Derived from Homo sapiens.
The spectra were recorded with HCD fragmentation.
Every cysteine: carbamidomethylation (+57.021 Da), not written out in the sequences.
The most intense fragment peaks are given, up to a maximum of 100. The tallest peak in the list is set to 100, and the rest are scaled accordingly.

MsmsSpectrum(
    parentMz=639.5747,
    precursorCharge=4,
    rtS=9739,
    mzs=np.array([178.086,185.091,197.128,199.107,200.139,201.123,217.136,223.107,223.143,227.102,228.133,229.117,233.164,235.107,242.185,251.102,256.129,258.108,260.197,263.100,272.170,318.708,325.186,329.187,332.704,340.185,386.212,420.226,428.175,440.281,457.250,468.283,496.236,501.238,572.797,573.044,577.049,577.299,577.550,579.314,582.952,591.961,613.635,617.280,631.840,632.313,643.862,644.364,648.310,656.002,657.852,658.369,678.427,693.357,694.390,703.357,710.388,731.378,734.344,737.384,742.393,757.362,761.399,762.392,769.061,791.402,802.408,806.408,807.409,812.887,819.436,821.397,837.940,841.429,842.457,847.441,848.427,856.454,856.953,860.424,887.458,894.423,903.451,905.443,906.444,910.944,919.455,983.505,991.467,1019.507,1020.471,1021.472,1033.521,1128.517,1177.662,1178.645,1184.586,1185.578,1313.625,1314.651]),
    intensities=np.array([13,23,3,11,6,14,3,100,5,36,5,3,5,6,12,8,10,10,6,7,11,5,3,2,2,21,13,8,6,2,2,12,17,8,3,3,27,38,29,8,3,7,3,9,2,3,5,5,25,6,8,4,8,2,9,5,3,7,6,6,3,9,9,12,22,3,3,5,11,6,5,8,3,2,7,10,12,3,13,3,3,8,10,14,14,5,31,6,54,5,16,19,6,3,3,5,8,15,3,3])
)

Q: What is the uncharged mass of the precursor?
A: 2554.270 Da [(m/z − 1.00728) × 4].

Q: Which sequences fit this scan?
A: SYPELKPVQSINAHPSNCICIK
Assignment confidence: 0.99

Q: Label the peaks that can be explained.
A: 223.11 -> a2, 242.19 -> y2-H2O, 251.10 -> b2, 260.20 -> y2, 325.19 -> internal PVQ, 340.19 -> internal PEL, 420.23 -> y3, 468.28 -> internal PELK, 496.24 -> y8^2, 577.05 -> y20^4, 577.30 -> y20^4 isotope, 577.55 -> y20^4 2nd isotope, 648.31 -> y11-H2O^2, 656.00 -> y17^3, 757.36 -> y13^2, 769.06 -> y20^3, 812.89 -> y14-NH3^2, 821.40 -> y14^2, 894.42 -> y7, 910.94 -> y16-NH3^2, 919.46 -> y16^2, 983.51 -> y17^2, 991.47 -> y8, 1128.52 -> y9, 1313.63 -> y11